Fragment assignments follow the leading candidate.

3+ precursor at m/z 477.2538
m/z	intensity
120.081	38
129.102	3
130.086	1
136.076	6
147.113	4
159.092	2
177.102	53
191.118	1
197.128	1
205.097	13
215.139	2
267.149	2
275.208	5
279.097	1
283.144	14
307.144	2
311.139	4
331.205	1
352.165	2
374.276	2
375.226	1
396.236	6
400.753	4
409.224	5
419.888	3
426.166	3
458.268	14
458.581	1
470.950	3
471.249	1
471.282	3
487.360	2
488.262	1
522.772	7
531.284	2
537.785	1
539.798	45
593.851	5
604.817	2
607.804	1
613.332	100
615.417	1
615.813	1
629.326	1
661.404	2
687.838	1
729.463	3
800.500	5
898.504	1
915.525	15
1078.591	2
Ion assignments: 147.113 is y1 +K, 275.208 is y2 +K, 374.276 is y3 +V, 487.360 is y4 +L, 615.417 is y5 +Q, 729.463 is y6 +N, 800.500 is y7 +A, 400.753 is y7++, 915.525 is y8 +D, 458.268 is y8++, 1078.591 is y9 +Y, 539.798 is y9++, 613.332 is y10++ +F, 409.224 is y10+++, 205.097 is b2 +GF, 352.165 is b3 +F, 129.102 is y1-H2O, 130.086 is y1-NH3, 898.504 is y8-NH3, 531.284 is y9-NH3++, 604.817 is y10-NH3++, 177.102 is a2, 471.249 is p-H2O+++, 279.097 is internal YD, 283.144 is internal FY-CO, 311.139 is internal FY, 426.166 is internal FYD, 120.081 is imm. F, 136.076 is imm. Y
Peptide: GFFYDANQLVKK
Assignment confidence: 99%
Other possibilities: none in contention
Modifications: none
Calculated mass: 1428.7402 Da
Precursor error: -0.4 ppm
Explained intensity: 88%
Neutral mass: 1428.740 Da

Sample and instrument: Conditions of this sample: run type: standard. Ions fragmented via HCD. Source: synthetic peptides.